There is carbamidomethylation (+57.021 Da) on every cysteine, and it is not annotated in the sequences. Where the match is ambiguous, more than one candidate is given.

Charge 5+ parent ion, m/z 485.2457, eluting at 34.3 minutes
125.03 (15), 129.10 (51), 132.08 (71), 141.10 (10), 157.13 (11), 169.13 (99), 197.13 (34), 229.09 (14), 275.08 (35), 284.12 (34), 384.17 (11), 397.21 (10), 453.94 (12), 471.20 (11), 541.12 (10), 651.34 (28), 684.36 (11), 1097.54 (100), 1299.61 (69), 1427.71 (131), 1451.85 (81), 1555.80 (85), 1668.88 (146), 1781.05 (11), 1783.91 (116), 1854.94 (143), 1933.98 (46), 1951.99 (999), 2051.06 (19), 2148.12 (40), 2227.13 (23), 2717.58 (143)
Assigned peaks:
- 1097.54: y9
- 1299.61: y11
- 1427.71: y12
- 1555.80: y13
- 1668.88: y14
- 1783.91: y15
- 1854.94: y16
- 1951.99: y17
- 651.34: y17³⁺
- 2051.06: y18
- 684.36: y18³⁺
- 2148.12: y19
- 275.08: b2
- 471.20: b4
- 1933.98: y17-H2O
- 169.13: internal PV-CO
- 197.13: internal PV
- 284.12: internal PAD
- 397.21: internal PADL
Candidate: NCPVPADLKKSDGTRTCARLY (99%)
Mods: only the fixed ones
Chemical formula: C101H168N32O33S2
Error: +1.2 ppm
Matched intensity: 82%
Source protein: Syncollin (Sycn, Q8VCK7)
Observed mass: 2421.192 Da
Residues the ladder does not order: N1-C2, S11-D12, G13-Y21

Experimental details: The material is from Mus musculus. Conditions of this sample: extract: 80% acetonitrile supernatant, HLB solid phase extraction, reduced and alkylated peptides. Was there a digestion step? No, the peptides were measured without protease treatment. Instrument: Q Exactive.